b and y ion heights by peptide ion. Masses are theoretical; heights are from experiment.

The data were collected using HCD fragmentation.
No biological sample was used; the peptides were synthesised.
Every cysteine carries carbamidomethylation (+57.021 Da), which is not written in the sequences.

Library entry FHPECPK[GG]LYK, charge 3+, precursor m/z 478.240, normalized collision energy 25
147.11 500 y1+
285.13 979 b2+
310.18 659 y2+
336.13 30 b5++
381.73 250 y5++
423.26 240 y3+
461.74 50 y6++
505.73 80 b7++
511.23 110 b4+
562.27 70 b8++
574.79 999 y8++
643.32 40 y9++
643.80 50 b9++
665.40 100 y4+
671.26 190 b5+
762.45 380 y5+
922.48 90 y6+

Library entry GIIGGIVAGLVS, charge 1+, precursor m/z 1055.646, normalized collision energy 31
171.11 70 b2+
205.12 60 y2+
284.20 80 b3+
341.22 829 b4+
398.24 999 b5+
511.32 849 b6+
545.33 40 y6+
610.39 370 b7+
681.43 370 b8+
738.45 669 b9+
851.53 270 b10+
950.60 80 b11+

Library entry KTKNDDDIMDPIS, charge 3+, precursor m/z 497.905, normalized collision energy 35
106.05 579 y1+
219.13 50 y2+
230.15 50 b2+
316.19 60 y3+
358.24 30 b3+
409.19 270 b7++
465.73 330 b8++
472.29 20 b4+
531.25 140 b9++
587.31 40 b5+
588.76 999 b10++
637.29 90 b11++
702.34 50 b6+
817.37 180 b7+
930.45 190 b8+
1061.49 40 b9+
1176.52 110 b10+

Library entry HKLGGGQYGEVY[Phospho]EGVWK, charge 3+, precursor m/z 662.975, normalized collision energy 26
147.11 220 y1+
266.16 160 b2+
333.19 420 y2+
339.69 180 b7++
421.22 340 b8++
449.73 230 b9++
480.71 370 y7++
489.28 190 y4+
514.25 729 b10++
563.79 330 b11++
573.75 180 y9++
618.32 260 y5+
655.28 320 y10++
678.37 480 b7+
778.33 290 b14++
827.87 220 b15++
841.43 220 b8+
861.35 999 y6+
925.43 110 y16++
960.42 599 y7+
1027.50 200 b10+
1089.47 160 y8+
1146.49 939 y9+
1309.55 140 y10+

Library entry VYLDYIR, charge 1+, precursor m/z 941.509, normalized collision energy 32
175.12 400 y1+
263.14 270 b2+
288.20 90 y2+
376.22 60 b3+
451.27 999 y3+
491.25 290 b4+
566.29 70 y4+
654.31 150 b5+
679.38 40 y5+
767.40 30 b6+

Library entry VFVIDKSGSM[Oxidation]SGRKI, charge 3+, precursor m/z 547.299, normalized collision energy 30
132.10 10 y1+
247.14 490 b2+
346.21 90 b3+
469.74 30 y9++
473.32 20 y4+
533.79 140 y10++
560.35 40 y5+
591.30 310 y11++
647.84 619 y12++
697.38 999 y13++
707.39 20 y6+
770.91 250 y14++
851.44 40 y8+
938.47 70 y9+
1181.59 20 y11+

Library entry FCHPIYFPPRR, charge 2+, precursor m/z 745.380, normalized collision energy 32
175.12 999 y1+
308.11 130 b2+
445.17 999 b3+
523.30 589 y8++
525.33 410 y4+
591.83 549 y9++
671.85 190 y10++
818.37 150 b6+
835.46 210 y6+
965.43 150 b7+
1045.59 989 y8+
1315.64 130 b10+

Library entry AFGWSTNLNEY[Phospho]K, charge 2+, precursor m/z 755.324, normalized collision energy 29
147.11 140 y1+
219.11 190 b2+
276.13 130 b3+
390.14 190 y2+
462.21 40 b4+
519.19 50 y3+
549.25 30 b5+
617.76 110 y9++
633.23 210 y4+
646.27 40 y10++
719.81 60 y11++
746.31 340 y5+
860.35 220 y6+
961.40 360 y7+
1048.43 999 y8+
1234.51 120 y9+
1291.54 410 y10+

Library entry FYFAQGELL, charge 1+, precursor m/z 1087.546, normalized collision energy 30
132.10 20 y1+
245.19 70 y2+
311.14 999 b2+
458.21 529 b3+
529.24 190 b4+
559.31 40 y5+
630.35 30 y6+
657.30 100 b5+
714.32 70 b6+
843.37 60 b7+

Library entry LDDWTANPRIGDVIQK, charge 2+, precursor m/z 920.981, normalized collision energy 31
147.11 180 y1+
275.17 509 y2+
344.15 440 b3+
388.26 200 y3+
487.32 210 y4+
631.27 230 b5+
749.41 689 y13++
806.93 460 y14++
864.44 220 y15++
1025.61 999 y9+
1139.65 440 y10+
1210.69 200 y11+
1311.74 370 y12+
1354.64 450 b12+
1453.71 210 b13+
1566.79 180 b14+

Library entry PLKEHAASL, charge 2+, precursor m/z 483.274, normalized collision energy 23
132.10 60 y1+
211.14 270 b2+
219.13 410 y2+
290.17 90 y3+
338.69 100 b6++
339.24 50 b3+
361.21 50 y4+
374.21 829 b7++
378.21 30 y7++
417.73 999 b8++
434.75 80 y8++
468.28 60 b4+
498.27 80 y5+
605.34 140 b5+
627.31 90 y6+
676.38 160 b6+
747.41 320 b7+
755.40 579 y7+
834.45 50 b8+
868.49 200 y8+